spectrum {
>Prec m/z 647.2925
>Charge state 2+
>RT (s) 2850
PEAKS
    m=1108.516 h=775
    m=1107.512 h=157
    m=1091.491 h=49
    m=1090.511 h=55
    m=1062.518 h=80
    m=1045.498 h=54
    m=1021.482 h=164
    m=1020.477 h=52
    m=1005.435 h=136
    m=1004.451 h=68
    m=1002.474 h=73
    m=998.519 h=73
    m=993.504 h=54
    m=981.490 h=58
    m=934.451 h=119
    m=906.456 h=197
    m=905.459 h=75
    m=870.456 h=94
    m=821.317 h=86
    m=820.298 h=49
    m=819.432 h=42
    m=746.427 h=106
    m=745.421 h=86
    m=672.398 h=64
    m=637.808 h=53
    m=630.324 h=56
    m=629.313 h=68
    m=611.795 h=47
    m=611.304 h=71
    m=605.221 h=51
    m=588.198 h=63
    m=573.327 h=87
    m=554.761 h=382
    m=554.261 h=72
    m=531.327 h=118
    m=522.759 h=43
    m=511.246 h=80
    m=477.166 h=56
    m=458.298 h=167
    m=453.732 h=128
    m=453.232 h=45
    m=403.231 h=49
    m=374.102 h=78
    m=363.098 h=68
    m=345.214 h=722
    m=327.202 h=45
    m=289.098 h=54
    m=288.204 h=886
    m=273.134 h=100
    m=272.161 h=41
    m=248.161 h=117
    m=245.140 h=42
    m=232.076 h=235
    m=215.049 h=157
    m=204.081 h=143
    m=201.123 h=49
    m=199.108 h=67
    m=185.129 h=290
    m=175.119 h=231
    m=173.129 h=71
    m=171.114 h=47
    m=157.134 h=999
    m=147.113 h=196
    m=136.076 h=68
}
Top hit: AC(cam)QDM(ox)VDIPTK
Chance of being right: 99%
Molecular formula: C52H88N14O20S2 | Monoisotopic mass: 1292.5741 Da | Precursor error: -2.8 ppm | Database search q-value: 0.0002 | Protein: Transferrin (692564, O97158) | Location: 34-44
Annotated peaks: 345.21 is y3; 232.08 is b2; 147.11 is y1; 458.30 is y4; 204.08 is a2; 934.45 is y8; 248.16 is y2; 870.46 is y8-CH4SO; 573.33 is y5; 1062.52 is y9; 998.52 is y9-CH4SO; 672.40 is y6; 477.17 is int DM(ox)VD; 1045.50 is y9-NH3; 327.20 is y3-H2O; 522.76 is y9-H2O^2; 819.43 is y7
Looks chimeric with: AISDC(cam)VDKDLR (2+), giving 175.12 is y1; 185.13 is b2; 272.16 is b3; 288.20 is y2; 403.23 is y3; 531.33 is y4; 745.42 is y6; 905.46 is y7; 1020.48 is y8; 1107.51 is y9

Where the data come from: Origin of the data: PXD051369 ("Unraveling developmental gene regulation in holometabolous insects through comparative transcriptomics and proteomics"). The sample was sourced from Bombyx mori. The sample: material: whole animal; time: pupa, day 3 post-pupation; stage: pupa. For digestion, trypsin was used. Spectra were acquired by HCD fragmentation; the instrument was Orbitrap Exploris 480.